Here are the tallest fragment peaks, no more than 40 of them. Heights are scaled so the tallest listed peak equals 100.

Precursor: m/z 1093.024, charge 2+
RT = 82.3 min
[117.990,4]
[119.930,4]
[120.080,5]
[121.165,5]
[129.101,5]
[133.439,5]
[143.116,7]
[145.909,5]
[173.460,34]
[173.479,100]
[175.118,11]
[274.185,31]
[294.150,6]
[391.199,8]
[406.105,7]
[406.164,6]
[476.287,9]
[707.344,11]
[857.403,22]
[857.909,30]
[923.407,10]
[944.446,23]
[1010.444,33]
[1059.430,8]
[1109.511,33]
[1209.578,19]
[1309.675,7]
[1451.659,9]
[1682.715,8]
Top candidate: GILGYTEDQVVSTDFNGDVR 90%
Modified residues: none | Formula: C94H145N25O35 | Calculated monoisotopic mass: 2184.0335 Da | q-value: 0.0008 | Observed mass: 2184.033 Da
Assignments: y1 (175.118) | y2 (274.185) | y6 (707.344) | y8 (923.407) | y9 (1010.444) | y10 (1109.511) | y13 (1451.659) | a2 (143.116) | F immonium (120.080)

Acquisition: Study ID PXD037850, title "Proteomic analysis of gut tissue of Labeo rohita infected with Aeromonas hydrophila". The sample was taken from Labeo rohita. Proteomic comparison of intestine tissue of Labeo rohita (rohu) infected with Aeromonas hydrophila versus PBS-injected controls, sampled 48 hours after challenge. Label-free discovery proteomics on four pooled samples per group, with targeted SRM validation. The peptides result from digestion with trypsin. MS2 spectra: HCD, acquired on Orbitrap Fusion.